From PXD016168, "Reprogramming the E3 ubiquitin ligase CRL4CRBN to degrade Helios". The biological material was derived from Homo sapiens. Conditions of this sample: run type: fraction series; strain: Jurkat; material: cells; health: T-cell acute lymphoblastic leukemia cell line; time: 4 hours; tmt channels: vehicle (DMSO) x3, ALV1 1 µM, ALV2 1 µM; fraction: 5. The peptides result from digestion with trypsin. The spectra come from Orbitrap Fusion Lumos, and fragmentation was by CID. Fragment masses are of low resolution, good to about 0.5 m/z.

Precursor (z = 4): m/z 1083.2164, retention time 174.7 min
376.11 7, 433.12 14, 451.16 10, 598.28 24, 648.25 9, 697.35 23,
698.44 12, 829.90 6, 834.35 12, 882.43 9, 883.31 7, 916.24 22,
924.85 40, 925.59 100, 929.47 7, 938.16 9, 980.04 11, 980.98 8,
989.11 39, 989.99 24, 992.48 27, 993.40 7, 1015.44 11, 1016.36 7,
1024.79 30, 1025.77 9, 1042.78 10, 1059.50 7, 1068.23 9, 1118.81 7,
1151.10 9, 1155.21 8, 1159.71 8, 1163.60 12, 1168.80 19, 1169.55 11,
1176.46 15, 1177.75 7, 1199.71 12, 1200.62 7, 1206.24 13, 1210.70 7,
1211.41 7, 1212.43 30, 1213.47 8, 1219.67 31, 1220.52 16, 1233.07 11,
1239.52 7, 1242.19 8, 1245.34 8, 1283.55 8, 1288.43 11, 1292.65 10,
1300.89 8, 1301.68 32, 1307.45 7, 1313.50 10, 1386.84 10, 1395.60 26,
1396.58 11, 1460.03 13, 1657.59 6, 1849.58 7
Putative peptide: (+42.01)-SYTGFVQGSETTLQSTYSDTSAQPTC(+57.02)DYGYGTWNSGTNR [0.90]
PTMs: acetylation on the N-terminus and carbamidomethylation on C26; Formula: C184H265N49O71S; Monoisotopic mass: 4328.8353 Da; Bond coverage: 15 of 38; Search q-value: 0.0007; Protein's organism: Homo sapiens; Order not fixed by the main ion series: S1-G4, Q7-G8, S9-T16, S21-A22, P24-Y28, G29-Y30, G31-T32, N34-R39
Explained peaks: y6 at 648.25; y7 at 834.35; y9 at 992.48; y11 at 1212.43; y16^2+ at 924.85; y17^2+ at 989.11; y19^2+ at 1068.23; y20^2+ at 1118.81; y21^2+ at 1176.46; y22^2+ at 1219.67; y23^2+ at 1300.89; b4 at 451.16; b5 at 598.28; b6 at 697.35; b8 at 882.43; b22^2+ at 1177.75; y22-H2O^2+ at 1210.70; b3-H2O at 376.11; b4-H2O at 433.12; b12-NH3 at 1283.55; b22-H2O^2+ at 1168.80; b6 isotope at 698.44; y9 isotope at 993.40; y11 isotope at 1213.47